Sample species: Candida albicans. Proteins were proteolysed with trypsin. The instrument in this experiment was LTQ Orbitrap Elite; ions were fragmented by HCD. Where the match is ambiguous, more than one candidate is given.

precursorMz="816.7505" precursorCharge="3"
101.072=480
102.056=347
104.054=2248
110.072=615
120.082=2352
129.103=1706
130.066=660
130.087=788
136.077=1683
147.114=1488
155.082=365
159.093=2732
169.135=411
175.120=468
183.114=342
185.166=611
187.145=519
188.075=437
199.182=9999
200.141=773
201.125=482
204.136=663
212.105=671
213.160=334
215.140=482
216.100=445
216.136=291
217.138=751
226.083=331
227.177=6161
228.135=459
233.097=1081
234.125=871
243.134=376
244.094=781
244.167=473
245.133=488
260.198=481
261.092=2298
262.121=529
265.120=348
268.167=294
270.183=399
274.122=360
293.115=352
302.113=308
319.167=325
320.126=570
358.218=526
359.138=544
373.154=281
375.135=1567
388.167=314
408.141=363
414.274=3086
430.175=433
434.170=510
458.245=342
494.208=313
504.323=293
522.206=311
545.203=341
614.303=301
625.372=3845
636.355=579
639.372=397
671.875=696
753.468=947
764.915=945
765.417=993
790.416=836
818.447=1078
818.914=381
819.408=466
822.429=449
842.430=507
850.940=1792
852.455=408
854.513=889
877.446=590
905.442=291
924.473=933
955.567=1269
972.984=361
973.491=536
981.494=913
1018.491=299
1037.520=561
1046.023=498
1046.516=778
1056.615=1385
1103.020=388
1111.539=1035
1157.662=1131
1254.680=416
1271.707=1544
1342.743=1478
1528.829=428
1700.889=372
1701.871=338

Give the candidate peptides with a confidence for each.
{"LIMENFGDWANTTTTKPNPGIK": "very high"}

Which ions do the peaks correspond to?
199.182 -> a2 | 227.177 -> b2 | 625.372 -> y6 | 414.274 -> y4 | 159.093 -> immonium W | 120.082 -> immonium F | 261.092 -> int(ME) | 104.054 -> immonium M | 850.940 -> y16²⁺ | 129.103 -> y1-H2O | 375.135 -> int(MEN) | 1271.707 -> y12 | 147.114 -> y1 | 1342.743 -> y13 | 1056.615 -> y10 | 955.567 -> y9 | 1157.662 -> y11 | 233.097 -> int(ME-CO) | 1111.539 -> y20²⁺ | 765.417 -> y14²⁺ iso1 | 753.468 -> y7 | 764.915 -> y14²⁺ | 924.473 -> y17²⁺ | 981.494 -> y18²⁺ | 854.513 -> y8 | 234.125 -> int(NF-CO) | 130.087 -> y1-NH3 | 244.094 -> int(EN) | 1046.516 -> y19²⁺ iso1 | 217.138 -> int(IM-CO) | 671.875 -> y13²⁺ | 212.105 -> int(PN) | 636.355 -> y12²⁺ | 320.126 -> int(FGD) | 359.138 -> int(GDW) | 973.491 -> y18-NH3²⁺ iso1 | 262.121 -> int(NF) | 358.218 -> b3 | 434.170 -> int(NFGD) | 842.430 -> y16-NH3²⁺ | 1046.023 -> y19²⁺ | 245.133 -> int(IM) | 260.198 -> y2 | 822.429 -> y15²⁺ | 216.100 -> int(NT) | 430.175 -> int(GDWA) | 1528.829 -> y14 | 1254.680 -> y12-NH3 | 1103.020 -> y20-NH3²⁺ | 155.082 -> int(PG) | 972.984 -> y18-NH3²⁺ | 274.122 -> int(DW-CO) | 102.056 -> immonium E | 226.083 -> int(EN-H2O) | 522.206 -> int(MENF) | 302.113 -> int(DW) | 268.167 -> int(PGI) | 373.154 -> int(DWA)

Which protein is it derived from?
Alpha-MPP (MAS2, A0A1D8PN84), residues 238 to 259.

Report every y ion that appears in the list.
y1, y2, y4, y6, y7, y8, y9, y10, y11, y12, y13, y14, y15, y16, y17, y18, y19 and y20.

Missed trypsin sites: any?
The peptide contains none.